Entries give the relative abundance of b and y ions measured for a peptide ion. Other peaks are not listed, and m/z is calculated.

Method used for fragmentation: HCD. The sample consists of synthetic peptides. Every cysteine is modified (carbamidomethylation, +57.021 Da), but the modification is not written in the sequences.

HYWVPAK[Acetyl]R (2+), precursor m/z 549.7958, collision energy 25
175.119 5 y1
301.130 68 b2
481.266 2 y7^2+
487.209 12 b3
513.314 39 y4
586.277 17 b4
612.383 26 y5
798.462 100 y6
961.525 38 y7

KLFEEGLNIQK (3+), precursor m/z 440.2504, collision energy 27
147.113 20 y1
194.631 2 y3^2+
242.186 7 b2
251.653 3 y4^2+
275.171 21 y2
308.195 5 y5^2+
324.174 4 b5^2+
336.706 2 y6^2+
352.684 1 b6^2+
388.255 22 y3
389.255 17 b3
502.298 100 y4
518.297 31 b4
539.282 3 y9^2+
615.382 14 y5
647.340 13 b5
672.404 34 y6
704.361 78 b6
801.446 6 y7
817.445 11 b7
931.488 15 b8
1044.572 3 b9

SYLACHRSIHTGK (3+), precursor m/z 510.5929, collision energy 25
251.103 21 b2
305.182 2 y3
364.187 3 b3
444.711 2 b7^2+
468.262 2 y8^2+
548.277 8 y9^2+
583.796 44 y10^2+
613.298 1 b10^2+
640.338 100 y11^2+
692.333 2 b12^2+
721.870 4 y12^2+

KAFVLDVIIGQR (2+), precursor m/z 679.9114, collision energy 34
175.119 20 y1
200.139 23 b2
303.178 2 y2
347.208 25 b3
360.199 25 y3
446.276 31 b4
473.283 22 y4
559.360 15 b5
586.367 31 y5
674.387 11 b6
685.436 61 y6
773.456 6 b7
800.462 75 y7
886.540 5 b8
913.547 100 y8
999.624 3 b9
1012.615 46 y9
1159.683 52 y10
1230.720 36 y11

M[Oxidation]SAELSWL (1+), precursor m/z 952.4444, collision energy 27
235.075 54 b2
306.112 31 b3
318.181 15 y2
405.213 6 y3
435.154 100 b4
518.297 5 y4
548.238 48 b5
635.271 33 b6
647.340 3 y5
821.350 12 b7

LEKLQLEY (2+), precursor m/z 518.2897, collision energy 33
182.081 100 y1
243.134 45 b2
306.689 3 b5^2+
311.124 7 y2
363.231 5 b6^2+
424.208 3 y3
427.753 3 b7^2+
484.313 22 b4
552.266 4 y4
612.372 61 b5
665.350 1 y5
725.456 27 b6
793.445 37 y6
854.498 14 b7
922.488 20 y7

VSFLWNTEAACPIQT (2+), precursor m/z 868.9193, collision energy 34
120.066 18 y1
187.108 12 b2
248.124 100 y2
334.176 37 b3
361.208 7 y3
447.260 25 b4
458.261 85 y4
618.292 32 y5
633.340 28 b5
747.382 13 b6
848.430 7 b7
977.473 8 b8
1048.510 15 b9
1119.547 13 b10
1279.578 7 b11

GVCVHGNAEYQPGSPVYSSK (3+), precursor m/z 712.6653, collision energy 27
157.097 2 b2
234.145 1 y2
317.128 1 b3
321.177 3 y3
340.684 1 y6^2+
461.237 43 y9^2+
462.703 5 b9^2+
484.240 4 y4
525.267 1 y10^2+
544.235 9 b10^2+
553.255 4 b5
608.264 6 b11^2+
610.277 1 b6
680.361 13 y6
724.320 4 b7
767.393 5 y7
795.357 6 b8
824.415 9 y8
921.468 100 y9
924.399 38 b9
1049.526 2 y10
1087.463 15 b10
1212.589 1 y11
1215.521 16 b11

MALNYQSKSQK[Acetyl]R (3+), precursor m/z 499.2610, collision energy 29
175.119 11 y1
203.085 26 b2
388.225 4 y6^2+
430.212 4 b4
452.254 9 y7^2+
533.786 36 y8^2+
560.315 31 y4
590.807 63 y9^2+
647.349 96 y10^2+
682.868 100 y11^2+
688.410 10 y5
775.442 24 y6
903.501 9 y7
1066.564 4 y8

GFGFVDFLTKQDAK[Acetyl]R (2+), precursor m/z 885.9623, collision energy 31
175.119 15 y1
205.097 21 b2
262.119 41 b3
345.224 5 y2
409.187 22 b4
416.262 36 y3
444.749 2 y7^2+
501.291 2 y8^2+
508.255 7 b5
531.289 21 y4
574.825 21 y9^2+
623.282 7 b6
632.338 25 y10^2+
659.347 34 y5
681.872 28 y11^2+
755.407 17 y12^2+
770.351 7 b7
783.917 37 y13^2+
787.442 44 y6
857.452 8 y14^2+
883.435 4 b8
888.490 94 y7
1001.574 59 y8
1148.642 54 y9
1240.636 5 b11
1263.669 100 y10
1355.663 6 b12
1362.738 45 y11
1509.806 2 y12
1566.828 5 y13

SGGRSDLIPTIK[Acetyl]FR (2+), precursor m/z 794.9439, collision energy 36
145.061 3 b2
175.119 28 y1
202.082 1 b3
322.187 5 y2
358.183 12 b4
445.215 3 b5
492.293 6 y3
560.242 46 b6
605.377 4 y4
673.326 19 b7
694.406 2 y11^2+
706.425 4 y5
722.917 1 y12^2+
786.410 49 b8
803.477 100 y6
916.561 20 y7
984.511 9 b10
1029.646 41 y8
1097.595 10 b11
1144.672 11 y9
1231.704 22 y10
1267.700 8 b12
1414.769 5 b13

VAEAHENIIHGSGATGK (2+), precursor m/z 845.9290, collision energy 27
305.182 40 y3
433.241 20 y5
508.251 40 b5
577.294 100 y7
637.294 60 b6
660.836 100 y13^2+
693.842 20 b14^2+
696.355 80 y14^2+
714.353 100 y8
744.365 40 b15^2+
751.337 40 b7
760.876 60 y15^2+
772.876 20 b16^2+
796.395 40 y16^2+
827.437 60 y9
864.421 60 b8
977.505 60 b9
1054.564 60 y11
1114.564 40 b10
1183.607 60 y12
1320.666 20 y13

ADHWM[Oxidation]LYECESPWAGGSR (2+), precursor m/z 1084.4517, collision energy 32
175.119 12 y1
262.151 4 y2
319.172 6 y3
324.130 100 b3
376.194 26 y4
447.231 11 y5
510.210 32 b4
633.310 4 y6
657.245 28 b5
730.363 31 y7
770.329 13 b6
817.395 34 y8
933.392 6 b7
946.438 11 y9
1062.435 4 b8
1106.468 23 y10
1235.511 24 y11
1398.574 25 y12
1511.658 16 y13
1658.694 4 y14

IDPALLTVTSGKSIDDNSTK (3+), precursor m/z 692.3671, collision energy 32
147.113 19 y1
229.118 44 b2
248.160 22 y2
326.171 5 b3
335.193 8 y3
397.208 16 b4
440.206 3 y8^2+
449.235 24 y4
504.254 5 y9^2+
510.292 14 b5
532.765 5 y10^2+
564.262 15 y5
576.281 11 y11^2+
623.376 3 b6
626.804 35 y12^2+
676.339 30 y13^2+
679.289 19 y6
726.862 86 y14^2+
756.419 3 b15^2+
783.404 100 y15^2+
792.373 13 y7
839.947 100 y16^2+
875.465 65 y17^2+
879.405 46 y8
923.991 73 y18^2+
981.505 18 y19^2+
1007.500 9 y9
1064.522 24 y10
1151.554 21 y11
1252.602 41 y12
1283.721 3 b13
1351.670 14 y13
1452.718 21 y14
1565.802 5 y15
1678.886 3 y16